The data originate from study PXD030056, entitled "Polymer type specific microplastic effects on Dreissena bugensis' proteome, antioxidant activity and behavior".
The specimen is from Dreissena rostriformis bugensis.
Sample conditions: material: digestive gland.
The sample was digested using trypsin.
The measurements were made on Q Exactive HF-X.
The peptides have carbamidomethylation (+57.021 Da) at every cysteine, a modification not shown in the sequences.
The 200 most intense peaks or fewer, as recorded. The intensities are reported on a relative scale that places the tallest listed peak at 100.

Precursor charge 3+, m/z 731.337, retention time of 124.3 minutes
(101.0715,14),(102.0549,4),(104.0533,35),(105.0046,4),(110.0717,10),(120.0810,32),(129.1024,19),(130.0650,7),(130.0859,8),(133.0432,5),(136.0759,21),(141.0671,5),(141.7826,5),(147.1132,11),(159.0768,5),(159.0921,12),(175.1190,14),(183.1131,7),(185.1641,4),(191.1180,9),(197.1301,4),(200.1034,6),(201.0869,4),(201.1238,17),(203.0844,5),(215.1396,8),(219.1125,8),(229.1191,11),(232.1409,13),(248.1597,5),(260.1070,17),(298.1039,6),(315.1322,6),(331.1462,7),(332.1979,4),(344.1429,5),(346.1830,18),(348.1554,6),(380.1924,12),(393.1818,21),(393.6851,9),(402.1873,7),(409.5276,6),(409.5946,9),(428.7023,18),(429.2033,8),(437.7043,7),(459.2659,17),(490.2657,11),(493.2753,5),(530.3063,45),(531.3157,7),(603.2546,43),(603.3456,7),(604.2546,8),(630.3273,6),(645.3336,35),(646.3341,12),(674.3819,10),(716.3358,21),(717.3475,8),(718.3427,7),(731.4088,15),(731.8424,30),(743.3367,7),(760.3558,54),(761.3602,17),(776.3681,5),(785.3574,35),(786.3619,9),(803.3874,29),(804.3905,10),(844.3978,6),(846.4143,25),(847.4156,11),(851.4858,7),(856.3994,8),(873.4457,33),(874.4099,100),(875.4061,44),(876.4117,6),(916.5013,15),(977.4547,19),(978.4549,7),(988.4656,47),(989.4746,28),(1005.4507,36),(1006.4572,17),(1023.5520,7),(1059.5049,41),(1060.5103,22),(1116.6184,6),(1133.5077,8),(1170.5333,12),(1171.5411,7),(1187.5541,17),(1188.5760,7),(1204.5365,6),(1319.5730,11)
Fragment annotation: 175.1190 y1+ +R | 232.1409 y2+ +G | 346.1830 y3+ +N | 459.2659 y4+ +L | 530.3063 y5+ +A | 645.3336 y6+ +D | 760.3558 y7+ +D | 873.4457 y8+ +L | 988.4656 y9+ +D | 1059.5049 y10+ +A | 1187.5541 y11+ +Q | 803.3874 b7+ | 402.1873 b7++ | 874.4099 b8+ +A | 437.7043 b8++ | 1005.4507 b9+ +M | 1133.5077 b10+ +Q | 1204.5365 b11+ +A | 1319.5730 b12+ +D | 743.3367 y7-NH3+ | 1170.5333 y11-NH3+ | 785.3574 b7-H2O+ | 393.1818 b7-H2O++ | 856.3994 b8-H2O+ | 428.7023 b8-H2O++ | 846.4143 a8+ | 977.4547 a9+ | 200.1034 internal QA | 201.0869 internal EA | 201.1238 internal DI-CO | 203.0844 internal AM | 229.1191 internal DI | 260.1070 internal MQ | 315.1322 internal QAD | 331.1462 internal AMQ | 344.1429 internal DLD | 101.0715 imm(Q) | 102.0549 imm(E) | 104.0533 imm(M) | 393.6851 b7-H2O++ isotope | 429.2033 b8-H2O++ isotope | 646.3341 y6+ isotope | 761.3602 y7+ isotope | 786.3619 b7-H2O+ isotope | 804.3905 b7+ isotope | 847.4156 a8+ isotope | 875.4061 b8+ isotope | 876.4117 b8+ 2nd isotope | 978.4549 a9+ isotope | 989.4746 y9+ isotope | 1006.4572 b9+ isotope | 1060.5103 y10+ isotope | 1171.5411 y11-NH3+ isotope
Top candidate: RM(+15.99)EADIAAMQADLDDALNGR
Posterior probability: 90%
Could also be: RMEADIAAM(+15.99)QADLDDALNGR 5%
PTMs: oxidation on M2
Molecular formula: C87H146N28O34S2
Intensity explained: 69%
Bonds covered: 13 of 19
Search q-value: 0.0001
Measured neutral mass: 2190.989 Da
Order not shown by the fragments: R1-A7